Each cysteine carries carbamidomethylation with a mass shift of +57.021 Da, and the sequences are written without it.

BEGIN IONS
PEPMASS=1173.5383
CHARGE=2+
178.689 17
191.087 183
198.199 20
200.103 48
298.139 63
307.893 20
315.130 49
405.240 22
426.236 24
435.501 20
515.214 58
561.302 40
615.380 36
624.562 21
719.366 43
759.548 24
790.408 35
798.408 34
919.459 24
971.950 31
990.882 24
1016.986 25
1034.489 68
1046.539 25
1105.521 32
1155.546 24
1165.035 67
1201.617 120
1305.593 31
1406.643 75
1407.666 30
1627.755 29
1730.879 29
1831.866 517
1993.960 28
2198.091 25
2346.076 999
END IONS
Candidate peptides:
#1 AQDAEPAEKTEAADEAGTGTQAGK	0.90
Chemical formula: C94H152N28O42
Theoretical neutral mass: 2345.0619 Da
Mass error: +0.1 ppm
Explained intensity: 74%
Measured neutral mass: 2345.062 Da
Order taken from the database: A1-Q2, A4-E5, P6-K9, E11-A12, G17-T18, G19-K24
Matched peaks: 561.30: y6; 719.37: y8; 790.41: y9; 919.46: y10; 1034.49: y11; 1105.52: y12; 1305.59: y14; 1406.64: y15; 1831.87: y19; 200.10: b2; 315.13: b3; 515.21: b5; 971.95: y20-H2O(2+); 1165.04: p-NH3(2+); 2346.08: p; 298.14: int(AEP); 426.24: int(PAEK)

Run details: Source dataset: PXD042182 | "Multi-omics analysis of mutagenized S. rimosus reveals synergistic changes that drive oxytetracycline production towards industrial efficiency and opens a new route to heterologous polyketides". Sampled organism(s): Streptomyces rimosus subsp. rimosus. Sample details: material: cells. Protein digestion was performed with trypsin. For these measurements the instrument was Q Exactive HF. The peak lists were processed by MaxQuant, which moves fragments of known charge to their 1+ m/z.